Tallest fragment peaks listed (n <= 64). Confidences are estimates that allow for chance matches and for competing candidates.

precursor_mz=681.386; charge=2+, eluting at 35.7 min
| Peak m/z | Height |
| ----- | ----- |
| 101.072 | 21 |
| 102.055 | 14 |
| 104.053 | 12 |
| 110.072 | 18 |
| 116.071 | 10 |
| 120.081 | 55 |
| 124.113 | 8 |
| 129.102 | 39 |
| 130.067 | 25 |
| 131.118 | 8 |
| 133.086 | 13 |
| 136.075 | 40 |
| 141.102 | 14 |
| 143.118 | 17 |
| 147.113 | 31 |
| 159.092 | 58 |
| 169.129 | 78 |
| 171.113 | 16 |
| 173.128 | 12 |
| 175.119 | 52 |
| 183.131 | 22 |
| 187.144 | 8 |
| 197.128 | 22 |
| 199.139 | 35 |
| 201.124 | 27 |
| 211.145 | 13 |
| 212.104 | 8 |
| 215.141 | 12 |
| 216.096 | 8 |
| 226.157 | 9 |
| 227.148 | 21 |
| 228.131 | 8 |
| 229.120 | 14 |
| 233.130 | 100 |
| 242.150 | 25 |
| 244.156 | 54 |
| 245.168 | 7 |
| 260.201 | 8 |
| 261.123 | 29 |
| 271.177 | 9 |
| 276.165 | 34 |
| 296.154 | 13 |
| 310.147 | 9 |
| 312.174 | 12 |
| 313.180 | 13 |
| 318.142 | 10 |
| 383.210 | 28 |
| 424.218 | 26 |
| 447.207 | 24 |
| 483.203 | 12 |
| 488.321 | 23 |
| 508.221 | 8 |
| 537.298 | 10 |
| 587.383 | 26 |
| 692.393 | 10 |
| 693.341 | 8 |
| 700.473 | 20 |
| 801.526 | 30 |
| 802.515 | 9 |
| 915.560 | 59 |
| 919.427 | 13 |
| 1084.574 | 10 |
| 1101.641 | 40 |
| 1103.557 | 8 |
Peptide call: M[Oxidation]LWNTIVSIIR (99%)
Mods: oxidation on M1; Chemical formula: C62H104N16O16S; Source protein: Retinal-specific phospholipid-transporting ATPase ABCA4 (Abca4, O35600); Location: 2107-2117; Order not fixed by the main ion series: M1-L2, S8-I10
Peak assignments:
175.119: y1
488.321: y4
587.383: y5
700.473: y6
801.526: y7
915.560: y8
1101.641: y9
261.123: b2
447.207: b3
271.177: y2-NH3
197.128: b2-CH4SO
383.210: b3-CH4SO
233.130: a2
104.053: immonium M
159.092: immonium W

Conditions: Source species: Mus musculus. Sample details: strain: C57BL/6J; material: retina; extract: global proteome (no glycan enrichment). The peptides result from digestion with trypsin. Measured on LTQ Orbitrap Velos.